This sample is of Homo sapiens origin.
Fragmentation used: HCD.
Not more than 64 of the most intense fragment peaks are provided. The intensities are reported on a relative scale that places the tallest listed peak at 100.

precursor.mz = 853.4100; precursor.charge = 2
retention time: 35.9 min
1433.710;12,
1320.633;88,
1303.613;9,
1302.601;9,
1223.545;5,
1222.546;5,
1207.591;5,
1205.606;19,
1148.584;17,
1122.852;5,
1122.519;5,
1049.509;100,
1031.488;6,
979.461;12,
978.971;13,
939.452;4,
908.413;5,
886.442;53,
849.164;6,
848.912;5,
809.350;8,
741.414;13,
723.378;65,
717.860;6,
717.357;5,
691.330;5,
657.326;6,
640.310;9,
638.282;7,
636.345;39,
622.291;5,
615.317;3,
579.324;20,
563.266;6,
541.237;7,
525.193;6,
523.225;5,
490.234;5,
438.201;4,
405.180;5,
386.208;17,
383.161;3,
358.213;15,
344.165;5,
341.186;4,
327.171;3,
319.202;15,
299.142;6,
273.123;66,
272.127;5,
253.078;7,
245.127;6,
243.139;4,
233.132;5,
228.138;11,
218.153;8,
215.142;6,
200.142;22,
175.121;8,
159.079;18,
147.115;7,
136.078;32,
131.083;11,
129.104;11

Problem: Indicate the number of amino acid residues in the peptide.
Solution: A total of 16 residues.

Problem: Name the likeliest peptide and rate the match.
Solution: SANLN(deam)GVYYSGPYTAK
Confidence: 99%
Close rivals: none in contention

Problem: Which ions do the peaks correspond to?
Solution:
147.12 y1
218.15 y2
319.20 y3
579.32 y5
636.35 y6
723.38 y7
886.44 y8
1049.51 y9
1148.58 y10
1205.61 y11
1320.63 y12
1433.71 y13
717.36 y13++
159.08 b2
273.12 b3
386.21 b4
657.33 b7
129.10 y1-H2O
200.14 y2-H2O
1031.49 y9-H2O
1303.61 y12-NH3
541.24 b6-NH3
131.08 a2
245.13 a3
358.21 a4
228.14 NL internal
272.13 N(deam)GV internal
405.18 YSGP internal
136.08 imm(Y)
717.86 y13++ 13C

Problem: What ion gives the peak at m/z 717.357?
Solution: Ion: y13++. m/z: 717.357. Corresponds to the last 13 residues (LNGVYYSGPYTAK), charge 2+.

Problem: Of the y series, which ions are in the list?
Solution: y1, y2, y3, y5, y6, y7, y8, y9, y10, y11, y12 and y13.